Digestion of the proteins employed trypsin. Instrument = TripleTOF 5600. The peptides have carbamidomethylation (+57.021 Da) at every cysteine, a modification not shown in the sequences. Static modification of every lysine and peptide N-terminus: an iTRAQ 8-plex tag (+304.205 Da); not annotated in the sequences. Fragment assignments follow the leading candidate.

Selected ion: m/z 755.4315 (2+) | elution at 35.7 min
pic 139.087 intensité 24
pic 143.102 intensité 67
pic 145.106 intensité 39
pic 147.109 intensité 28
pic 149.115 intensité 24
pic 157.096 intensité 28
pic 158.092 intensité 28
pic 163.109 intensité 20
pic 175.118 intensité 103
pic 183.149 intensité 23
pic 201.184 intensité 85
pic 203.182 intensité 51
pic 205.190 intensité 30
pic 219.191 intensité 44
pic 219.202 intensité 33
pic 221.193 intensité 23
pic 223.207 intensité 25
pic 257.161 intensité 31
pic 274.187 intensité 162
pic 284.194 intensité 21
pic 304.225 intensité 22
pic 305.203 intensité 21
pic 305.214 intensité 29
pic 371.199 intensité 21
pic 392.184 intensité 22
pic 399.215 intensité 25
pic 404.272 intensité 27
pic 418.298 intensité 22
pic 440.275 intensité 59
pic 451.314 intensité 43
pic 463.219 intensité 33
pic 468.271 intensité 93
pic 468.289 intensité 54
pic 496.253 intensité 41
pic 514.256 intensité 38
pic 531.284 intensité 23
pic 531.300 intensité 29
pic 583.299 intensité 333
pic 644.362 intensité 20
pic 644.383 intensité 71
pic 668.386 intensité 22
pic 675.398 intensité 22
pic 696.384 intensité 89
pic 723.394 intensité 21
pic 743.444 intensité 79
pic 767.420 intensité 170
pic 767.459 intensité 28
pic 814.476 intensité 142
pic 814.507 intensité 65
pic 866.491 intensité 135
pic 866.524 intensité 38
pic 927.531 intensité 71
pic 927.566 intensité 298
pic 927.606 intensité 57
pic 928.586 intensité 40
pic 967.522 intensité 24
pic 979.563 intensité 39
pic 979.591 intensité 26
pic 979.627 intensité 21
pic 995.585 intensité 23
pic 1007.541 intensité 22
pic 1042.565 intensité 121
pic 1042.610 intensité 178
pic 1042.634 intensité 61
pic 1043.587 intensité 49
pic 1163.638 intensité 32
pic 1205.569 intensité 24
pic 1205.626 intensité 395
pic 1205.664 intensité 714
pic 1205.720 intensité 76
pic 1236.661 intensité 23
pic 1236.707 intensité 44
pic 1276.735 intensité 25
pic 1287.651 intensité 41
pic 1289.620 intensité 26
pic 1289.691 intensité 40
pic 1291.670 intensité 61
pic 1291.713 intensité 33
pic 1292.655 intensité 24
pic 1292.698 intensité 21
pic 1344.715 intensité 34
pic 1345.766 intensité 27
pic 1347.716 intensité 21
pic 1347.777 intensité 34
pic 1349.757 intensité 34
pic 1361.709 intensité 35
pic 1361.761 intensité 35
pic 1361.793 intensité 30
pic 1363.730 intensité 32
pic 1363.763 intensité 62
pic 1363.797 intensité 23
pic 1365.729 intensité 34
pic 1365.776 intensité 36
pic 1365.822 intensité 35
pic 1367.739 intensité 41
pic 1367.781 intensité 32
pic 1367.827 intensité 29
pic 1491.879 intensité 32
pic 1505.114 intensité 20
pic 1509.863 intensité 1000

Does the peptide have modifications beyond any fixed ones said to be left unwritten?
No reportable modification.

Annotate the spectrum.
175.12 y1 +R; 274.19 y2 +V; 531.28 y4 +QE; 644.38 y5 +I; 743.44 y6 +V; 814.48 y7 +A; 927.57 y8 +I; 1042.61 y9 +D; 468.27 b1 +Y; 583.30 b2 +D; 696.38 b3 +I; 767.42 b4 +A; 866.49 b5 +V; 979.56 b6 +I; 1236.66 b8 +QE; 158.09 y1-NH3; 257.16 y2-NH3; 514.26 y4-NH3; 440.28 a1; 668.39 a3; 284.19 internal IAV

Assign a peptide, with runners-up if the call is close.
YDIAVIQEVR (confidence 0.99)

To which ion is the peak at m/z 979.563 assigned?
m/z 979.563 is assigned as b6, that is, the first 6 residues (YDIAVI), charge 1+.

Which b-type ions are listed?
b1, b2, b3, b4, b5, b6 and b8.

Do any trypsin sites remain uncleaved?
No.

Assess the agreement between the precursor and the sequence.
Using the theoretical m/z of 755.4326, one obtains an error of -1.4 ppm.